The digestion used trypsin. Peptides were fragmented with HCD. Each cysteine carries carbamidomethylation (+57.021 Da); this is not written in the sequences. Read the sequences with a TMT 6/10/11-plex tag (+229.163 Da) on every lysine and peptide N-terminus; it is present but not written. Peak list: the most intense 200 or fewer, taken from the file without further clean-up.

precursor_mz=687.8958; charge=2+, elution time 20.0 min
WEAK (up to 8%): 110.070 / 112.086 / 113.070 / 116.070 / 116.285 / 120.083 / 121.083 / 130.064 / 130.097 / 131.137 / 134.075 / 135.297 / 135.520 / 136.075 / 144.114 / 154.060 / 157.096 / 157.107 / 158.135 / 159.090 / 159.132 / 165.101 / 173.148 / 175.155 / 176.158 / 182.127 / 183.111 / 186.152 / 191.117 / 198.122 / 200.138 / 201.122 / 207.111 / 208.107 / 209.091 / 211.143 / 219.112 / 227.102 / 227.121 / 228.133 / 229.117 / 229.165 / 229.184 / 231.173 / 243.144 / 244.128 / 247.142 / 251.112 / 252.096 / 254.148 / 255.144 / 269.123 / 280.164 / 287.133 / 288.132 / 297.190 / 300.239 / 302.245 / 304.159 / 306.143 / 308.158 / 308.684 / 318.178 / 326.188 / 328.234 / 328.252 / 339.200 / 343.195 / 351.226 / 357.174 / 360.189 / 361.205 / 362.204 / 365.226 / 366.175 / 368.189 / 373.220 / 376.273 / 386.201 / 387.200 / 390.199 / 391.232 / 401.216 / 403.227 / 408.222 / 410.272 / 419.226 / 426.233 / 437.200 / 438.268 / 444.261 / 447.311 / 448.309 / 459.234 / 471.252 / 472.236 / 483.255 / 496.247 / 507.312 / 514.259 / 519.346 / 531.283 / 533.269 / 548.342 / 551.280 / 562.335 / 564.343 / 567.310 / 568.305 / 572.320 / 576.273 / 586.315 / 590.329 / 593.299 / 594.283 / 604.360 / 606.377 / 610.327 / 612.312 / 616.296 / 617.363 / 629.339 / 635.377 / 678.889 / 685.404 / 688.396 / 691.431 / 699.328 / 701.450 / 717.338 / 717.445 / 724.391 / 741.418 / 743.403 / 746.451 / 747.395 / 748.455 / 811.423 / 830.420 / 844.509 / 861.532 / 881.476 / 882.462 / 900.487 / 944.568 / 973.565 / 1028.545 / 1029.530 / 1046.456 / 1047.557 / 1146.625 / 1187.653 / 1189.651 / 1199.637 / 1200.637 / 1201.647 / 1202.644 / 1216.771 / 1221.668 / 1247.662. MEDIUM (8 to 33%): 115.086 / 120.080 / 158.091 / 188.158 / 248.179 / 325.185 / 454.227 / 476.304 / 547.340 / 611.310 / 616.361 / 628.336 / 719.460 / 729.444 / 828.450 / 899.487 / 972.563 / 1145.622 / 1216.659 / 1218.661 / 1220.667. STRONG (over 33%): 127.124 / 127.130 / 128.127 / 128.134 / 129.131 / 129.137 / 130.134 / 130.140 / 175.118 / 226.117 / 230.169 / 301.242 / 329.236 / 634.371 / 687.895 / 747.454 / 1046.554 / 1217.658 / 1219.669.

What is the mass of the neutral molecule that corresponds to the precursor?
Multiplying (m/z − 1.00728) by 2 gives a neutral mass of 1373.777 Da.

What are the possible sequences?
VFASLPQVER (prob. 0.99)

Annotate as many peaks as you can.
imm R-17 (112.086), imm F (120.080), imm F isotope (121.083), tag reporter (127.124), tag reporter (127.130), tag reporter (128.127), tag reporter (128.134), tag reporter (129.131), tag reporter (129.137), tag reporter (130.134), tag reporter (130.140), tag reporter (131.137), y_1-18 (157.107), y_1-17 (158.091), y_1 (175.118), int(SL-18) (183.111), int(FA-28) (191.117), int(PQ-28) (198.122), int(QV-28) (200.138), int(SL) (201.122), int(LP) (211.143), int(FA) (219.112), int(PQ) (226.117), int(PQ) isotope (227.121), int(QV) (228.133), int(VE) (229.117), tag ion (230.169), tag ion isotope (231.173), y_2-17 (287.133), int(FAS-18) (288.132), a_1 (301.242), a_1 isotope (302.245), y_2 (304.159), int(FAS) (306.143), int(PQV) (325.185), int(PQV) isotope (326.188), b_1 (329.236), int(LPQ) (339.200), int(QVE) (357.174), y_6-18^2 (362.204), y_3-17 (386.201), y_3 (403.227), int(FASL) (419.226), int(SLPQ) (426.233), int(LPQV) (438.268), a_2 (448.309), int(PQVE) (454.227), b_2 (476.304), y_4-17 (514.259), a_3 (519.346), y_4 (531.283), b_3 (547.340), b_3 isotope (548.342), a_4 (606.377), y_5-18 (610.327), y_5-17 (611.310), y_5-17 isotope (612.312), b_4-18 (616.361), b_4-18 isotope (617.363), y_5 (628.336), y_5 isotope (629.339), b_4 (634.371), b_4 isotope (635.377), prec-18^2 (678.889), prec^2 (687.895), prec^2 isotope (688.396), a_5 (719.460), y_6-17 (724.391), b_5-18 (729.444), y_6 (741.418), b_5 (747.454), b_5 isotope (748.455), y_7-17 (811.423), y_7 (828.450), b_6 (844.509), y_8-18 (881.476), y_8-17 (882.462), y_8 (899.487), y_8 isotope (900.487), a_7 (944.568), b_7 (972.563), b_7 isotope (973.565), y_9-18 (1028.545), y_9-17 (1029.530), y_9 (1046.554), y_9 isotope (1047.557)

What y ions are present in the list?
y1, y2, y3, y4, y5, y6, y7, y8 and y9.